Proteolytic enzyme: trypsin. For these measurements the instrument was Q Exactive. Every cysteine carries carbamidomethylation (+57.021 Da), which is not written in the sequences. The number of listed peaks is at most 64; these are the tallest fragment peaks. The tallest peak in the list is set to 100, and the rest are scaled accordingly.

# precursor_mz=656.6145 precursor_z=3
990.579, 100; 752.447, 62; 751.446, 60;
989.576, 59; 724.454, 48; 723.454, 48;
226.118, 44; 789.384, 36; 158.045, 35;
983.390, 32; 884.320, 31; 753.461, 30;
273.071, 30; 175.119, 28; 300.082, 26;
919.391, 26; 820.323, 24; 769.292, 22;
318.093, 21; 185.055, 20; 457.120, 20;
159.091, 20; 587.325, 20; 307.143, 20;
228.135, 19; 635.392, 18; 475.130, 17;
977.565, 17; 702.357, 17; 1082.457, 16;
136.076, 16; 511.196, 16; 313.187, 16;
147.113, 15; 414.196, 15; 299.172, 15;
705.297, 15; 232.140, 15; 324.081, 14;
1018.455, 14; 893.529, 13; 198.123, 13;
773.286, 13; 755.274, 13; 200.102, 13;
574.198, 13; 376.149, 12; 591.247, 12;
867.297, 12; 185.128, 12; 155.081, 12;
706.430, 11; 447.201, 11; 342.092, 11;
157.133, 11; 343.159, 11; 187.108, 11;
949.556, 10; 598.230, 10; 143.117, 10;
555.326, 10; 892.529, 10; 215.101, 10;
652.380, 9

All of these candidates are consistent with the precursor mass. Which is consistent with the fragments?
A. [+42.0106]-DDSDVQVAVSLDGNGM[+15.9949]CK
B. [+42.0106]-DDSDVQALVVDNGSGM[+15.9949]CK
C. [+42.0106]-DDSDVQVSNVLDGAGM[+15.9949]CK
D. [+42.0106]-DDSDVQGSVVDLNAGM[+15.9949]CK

Final answer: B, [+42.0106]-DDSDVQALVVDNGSGM[+15.9949]CK. In terms of matched b and y ions, the counts are 7 for A, 13 for B, 7 for C and 7 for D.

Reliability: near certain, 99%
Peaks accounted for:
* 147.113 = y1
* 307.143 = y2
* 511.196 = y4
* 598.230 = y5
* 769.292 = y7
* 884.320 = y8
* 983.390 = y9
* 1082.457 = y10
* 158.045 = b1
* 273.071 = b2
* 475.130 = b4
* 574.198 = b5
* 773.286 = b7
* 447.201 = y4-CH4SO
* 705.297 = y7-CH4SO
* 376.149 = y7-H2O(2+)
* 820.323 = y8-CH4SO
* 867.297 = y8-NH3
* 919.391 = y9-CH4SO
* 1018.455 = y10-CH4SO
* 342.092 = b3-H2O
* 457.120 = b4-H2O
* 755.274 = b7-H2O
* 299.172 = int VQA
* 300.082 = int DSD-H2O
* 313.187 = int QAL
* 318.093 = int DSD
* 343.159 = int DVQ
* 414.196 = int DVQA
Probably mixed in: GLVREPVPQPGSIYLLAR (3+, m/z 655.71): y1 175.119, b5 555.326, b6 652.380, b7 751.446, y8 892.529, y9 989.576